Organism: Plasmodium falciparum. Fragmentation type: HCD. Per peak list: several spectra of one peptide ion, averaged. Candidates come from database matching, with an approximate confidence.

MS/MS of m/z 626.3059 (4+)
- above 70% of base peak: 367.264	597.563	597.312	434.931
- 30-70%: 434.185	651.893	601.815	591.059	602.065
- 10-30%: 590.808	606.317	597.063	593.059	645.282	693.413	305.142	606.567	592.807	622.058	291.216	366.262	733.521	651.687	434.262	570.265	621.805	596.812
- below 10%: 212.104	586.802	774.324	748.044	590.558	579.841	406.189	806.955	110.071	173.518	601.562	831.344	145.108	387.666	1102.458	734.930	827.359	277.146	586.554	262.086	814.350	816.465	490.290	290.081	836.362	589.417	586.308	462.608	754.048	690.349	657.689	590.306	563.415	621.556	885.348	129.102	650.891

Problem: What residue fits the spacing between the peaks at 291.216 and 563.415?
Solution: The step is 272.199; lysine (K) with an iTRAQ 4-plex tag has residue mass 272.197 and matches it.

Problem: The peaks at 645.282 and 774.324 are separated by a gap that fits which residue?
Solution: The spacing of 129.042 matches glutamate (E), whose residue mass is 129.043.

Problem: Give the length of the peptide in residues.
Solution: A total of 18 residues.

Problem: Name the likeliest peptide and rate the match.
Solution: [iTRAQ4plex]-C[Carbamidomethyl]EPNEGSTT[Phospho]PSRNDGIK[iTRAQ4plex]K[iTRAQ4plex] (confidence 0.85); else [iTRAQ4plex]-C[Carbamidomethyl]EPNEGS[Phospho]TTPSRNDGIK[iTRAQ4plex]K[iTRAQ4plex] (confidence 0.05)

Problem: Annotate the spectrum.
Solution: tag ion (145.108); int. PN (212.104); a1 (277.146); y1 (291.216); b1 (305.142); y4^2+ (367.264); a2 (406.189); b2 (434.185); y9^3+ (434.931); y2 (563.415); int. PSRND (570.265); precursor-98^4+ (601.815); precursor-98^4+ iso1 (602.065); precursor-18^4+ (621.805); precursor-17^4+ (622.058); b4 (645.282); y9^2+ (651.893); y16^3+ (690.349); y10-98^2+ (693.413); y4 (733.521); b5 (774.324); b6 (831.344); b14-98^2+ (836.362); b14^2+ (885.348); b9-98 (1102.458)

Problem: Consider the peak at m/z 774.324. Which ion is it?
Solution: mz=774.324; ion=b5; description=the first 5 residues (CEPNE), charge 1+

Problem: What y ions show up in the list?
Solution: y1, y2, y4, y9 and y16.